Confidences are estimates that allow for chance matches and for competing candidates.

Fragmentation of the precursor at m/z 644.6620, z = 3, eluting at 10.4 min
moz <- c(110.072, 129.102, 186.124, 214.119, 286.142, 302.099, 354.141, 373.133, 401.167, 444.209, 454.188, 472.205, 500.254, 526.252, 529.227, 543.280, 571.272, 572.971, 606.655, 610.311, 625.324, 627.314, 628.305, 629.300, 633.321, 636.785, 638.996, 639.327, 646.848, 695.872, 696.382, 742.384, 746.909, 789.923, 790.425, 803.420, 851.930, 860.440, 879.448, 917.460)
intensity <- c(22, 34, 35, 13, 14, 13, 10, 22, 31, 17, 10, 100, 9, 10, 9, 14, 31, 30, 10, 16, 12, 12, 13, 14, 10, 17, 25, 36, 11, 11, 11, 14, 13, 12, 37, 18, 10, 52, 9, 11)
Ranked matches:
1. NVNSQSEKKGQDLVETR (prob. 90%)
Modifications: none
Monoisotopic mass: 1930.9708 Da
Mass error: -3.4 ppm
Backbone bonds with an ion: 5 of 16
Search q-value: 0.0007
From protein: Chromosome partition protein Smc (smc1, Q6LXF4)
Observed mass: 1930.964 Da
Order taken from the database: N1-V2, N3-K8, Q11-T16
Ion assignments: 860.440 y7; 639.327 precursor-NH3+++ isotope; 186.124 a2; 638.996 precursor-NH3+++; 444.209 b8++; 214.119 b2; 917.460 y8; 879.448 b16++

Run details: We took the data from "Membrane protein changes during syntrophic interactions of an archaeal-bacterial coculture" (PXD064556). Species listed for the study: Nitratidesulfovibrio vulgaris str. Hildenborough and Methanococcus maripaludis S2. Sample conditions: treatment: monoculture; material: whole cells; medium: CCMA medium, anaerobic, 37 °C; time: stationary phase. The protease used was trypsin. Fragmentation by HCD; spectra measured on Orbitrap Exploris 480.